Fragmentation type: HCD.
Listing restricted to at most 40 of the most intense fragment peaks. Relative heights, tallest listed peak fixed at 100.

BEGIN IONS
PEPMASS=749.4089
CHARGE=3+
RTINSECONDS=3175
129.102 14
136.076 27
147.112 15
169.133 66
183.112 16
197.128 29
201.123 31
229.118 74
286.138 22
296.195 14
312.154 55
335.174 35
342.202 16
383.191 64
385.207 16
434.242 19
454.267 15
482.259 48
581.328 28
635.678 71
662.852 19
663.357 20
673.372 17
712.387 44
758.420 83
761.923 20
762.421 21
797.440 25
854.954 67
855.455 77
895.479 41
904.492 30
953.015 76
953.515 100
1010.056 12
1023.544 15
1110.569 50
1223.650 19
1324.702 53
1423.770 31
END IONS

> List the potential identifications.
LDLPVDAVVTLSQHPNIVGMK (0.99)

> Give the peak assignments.
y1 (147.112), y3 (335.174), y4 (434.242), y7 (758.420), y8 (895.479), y9 (1023.544), y10 (1110.569), y11 (1223.650), y12 (1324.702), y12++ (662.852), y13 (1423.770), y13++ (712.387), y14++ (761.923), y15++ (797.440), y16++ (854.954), y17++ (904.492), y18++ (953.015), y18+++ (635.678), y19+++ (673.372), b2 (229.118), b3 (342.202), y1-H2O (129.102), a2 (201.123), internal PV-CO (169.133), internal PV (197.128), internal VDA (286.138), internal PVD (312.154), internal PVDA (383.191), internal VDAV (385.207), internal PVDAV (482.259), internal PVDAVV (581.328), y12++ isotope (663.357), y14++ isotope (762.421), y16++ isotope (855.455), y18++ isotope (953.515)